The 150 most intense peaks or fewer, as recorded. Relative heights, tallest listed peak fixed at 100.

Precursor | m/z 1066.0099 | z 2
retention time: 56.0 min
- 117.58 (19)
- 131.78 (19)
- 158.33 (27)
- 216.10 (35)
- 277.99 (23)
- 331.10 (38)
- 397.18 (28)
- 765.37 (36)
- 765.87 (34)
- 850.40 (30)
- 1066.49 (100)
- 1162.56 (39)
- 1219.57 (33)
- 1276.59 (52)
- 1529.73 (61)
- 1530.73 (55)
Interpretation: SQVTGEPGVGGPTNPTESFNR, fairly high, 90%
Molecular formula: C89H139N27O34
Mass error: +3.5 ppm
Matched intensity: 60%
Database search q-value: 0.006
Stretches of unproven order: S1-Q2, V3-E6, P7-V9, P12-N14, P15-R21
Explained peaks:
850.40	y_7
1162.56	y_10
1219.57	y_11
1276.59	y_12
1529.73	y_15
765.37	y_15++
216.10	b_2
765.87	y_15++ isotope
1530.73	y_15 isotope

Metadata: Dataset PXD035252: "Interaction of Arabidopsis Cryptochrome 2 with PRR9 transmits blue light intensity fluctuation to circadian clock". Species of origin: Arabidopsis thaliana. Recorded for this sample: genotype: PRR9:PRR9-GFP transgenic; material: seedlings; treatment: blue light 40 µmol m-2 s-1; time: 5 h blue light from ZT0 (ZT5); medium: MS medium with 3% sucrose; extract: GFP-Trap immunoprecipitation of PRR9-GFP, on-bead trypsin digest. Digestion of the proteins employed trypsin. Instrument: Orbitrap Fusion Lumos; fragmentation: HCD.